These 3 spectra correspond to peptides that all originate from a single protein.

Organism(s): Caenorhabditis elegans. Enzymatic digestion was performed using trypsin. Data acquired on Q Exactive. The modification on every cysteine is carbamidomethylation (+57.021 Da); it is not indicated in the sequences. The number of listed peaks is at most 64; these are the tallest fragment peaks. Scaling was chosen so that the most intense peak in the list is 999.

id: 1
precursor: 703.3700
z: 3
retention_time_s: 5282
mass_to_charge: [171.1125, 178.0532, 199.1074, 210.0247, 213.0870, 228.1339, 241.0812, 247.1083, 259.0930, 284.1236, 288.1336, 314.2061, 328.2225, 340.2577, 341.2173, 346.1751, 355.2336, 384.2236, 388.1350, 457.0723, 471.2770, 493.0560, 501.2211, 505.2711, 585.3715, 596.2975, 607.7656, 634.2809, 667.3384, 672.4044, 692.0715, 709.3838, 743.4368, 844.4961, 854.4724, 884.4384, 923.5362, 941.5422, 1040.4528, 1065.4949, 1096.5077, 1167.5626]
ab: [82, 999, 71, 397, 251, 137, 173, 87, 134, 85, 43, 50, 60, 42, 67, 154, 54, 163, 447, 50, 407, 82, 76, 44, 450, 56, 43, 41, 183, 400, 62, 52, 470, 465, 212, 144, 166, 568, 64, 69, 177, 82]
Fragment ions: int PT-CO = 171.11, int PT = 199.11, int PD = 213.09, b2-H2O = 241.08, b2 = 259.09, int APD = 284.12, int IVT = 314.21, int KPSA = 384.22, b3 = 388.14, y9++ = 471.28, b4 = 501.22, y5 = 585.37, y6 = 672.40, y7 = 743.44, y8 = 844.50, b8 = 884.44, y9-H2O = 923.54, y9 = 941.54, b10 = 1096.51, b11 = 1167.56
Putative peptide: [Acetyl]-SEEIKPSAPDAPTASPIVTR
Conf.: 0.99
Close rivals: none in contention

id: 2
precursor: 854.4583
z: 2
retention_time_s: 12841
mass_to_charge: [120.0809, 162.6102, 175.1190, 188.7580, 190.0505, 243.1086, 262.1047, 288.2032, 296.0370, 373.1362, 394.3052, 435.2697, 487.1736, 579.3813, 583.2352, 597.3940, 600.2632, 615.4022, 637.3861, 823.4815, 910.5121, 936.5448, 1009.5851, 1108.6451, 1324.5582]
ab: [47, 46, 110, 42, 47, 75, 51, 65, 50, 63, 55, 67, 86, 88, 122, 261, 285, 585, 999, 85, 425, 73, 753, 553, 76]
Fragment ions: imm F = 120.08, y1 = 175.12, int QN = 243.11, y2 = 288.20, b3 = 373.14, y3 = 435.27, b4 = 487.17, b5-NH3 = 583.24, b5 = 600.26, y6 = 823.48, y7 = 910.51, y8 = 1009.59, y9 = 1108.65
Putative peptide: DEQNLVVSFLQFIR
Conf.: 0.99
Close rivals: none in contention

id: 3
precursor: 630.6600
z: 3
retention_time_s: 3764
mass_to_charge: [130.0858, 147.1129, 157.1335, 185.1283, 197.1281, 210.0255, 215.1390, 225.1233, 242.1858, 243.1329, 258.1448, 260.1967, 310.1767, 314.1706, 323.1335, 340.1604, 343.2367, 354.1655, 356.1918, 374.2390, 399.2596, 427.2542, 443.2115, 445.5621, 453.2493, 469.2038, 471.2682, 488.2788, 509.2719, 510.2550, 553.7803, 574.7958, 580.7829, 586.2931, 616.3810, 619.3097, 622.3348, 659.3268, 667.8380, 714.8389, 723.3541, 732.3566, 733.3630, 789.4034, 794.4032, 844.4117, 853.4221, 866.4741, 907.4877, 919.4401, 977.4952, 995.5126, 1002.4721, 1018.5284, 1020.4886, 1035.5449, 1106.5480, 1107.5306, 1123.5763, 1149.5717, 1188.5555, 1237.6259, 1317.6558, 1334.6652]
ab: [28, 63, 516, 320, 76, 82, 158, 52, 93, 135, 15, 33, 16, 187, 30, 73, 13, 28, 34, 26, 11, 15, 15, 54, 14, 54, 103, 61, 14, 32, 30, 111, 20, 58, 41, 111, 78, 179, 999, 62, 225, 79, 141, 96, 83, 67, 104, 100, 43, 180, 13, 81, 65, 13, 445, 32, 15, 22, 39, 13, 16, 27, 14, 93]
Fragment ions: y1-NH3 = 130.09, y1 = 147.11, a2 = 157.13, b2 = 185.13, int LE-CO = 215.14, int LE-H2O = 225.12, y2-H2O = 242.19, int LE = 243.13, y2 = 260.20, b3 = 314.17, int PNQ = 340.16, y3 = 374.24, a4 = 399.26, b4 = 427.25, int EPNQ = 469.20, y4 = 488.28, y9-NH3++ = 553.78, y5 = 616.38, y10++ = 619.31, y11-NH3++ = 659.33, y11++ = 667.84, y12-H2O++ = 723.35, y12++ = 732.36, y14-H2O++ = 844.41, y14++ = 853.42, y7 = 866.47, y8-H2O = 977.50, y8 = 995.51, y9-NH3 = 1106.55, y9 = 1123.58, y10 = 1237.63, y11-NH3 = 1317.66, y11 = 1334.67
Putative peptide: ALELEPNQESYKNNLK
Conf.: 0.99
Close rivals: none in contention

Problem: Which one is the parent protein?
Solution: SGTA homodimerisation domain-containing protein (sgt-1, Q21746).

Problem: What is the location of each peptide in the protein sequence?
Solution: SEEIKPSAPDAPTASPIVTR (2-21), DEQNLVVSFLQFIR (22-35), ALELEPNQESYKNNLK (198-213).

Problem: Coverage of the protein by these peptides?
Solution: Coverage: 50 of 337 residues, 15%.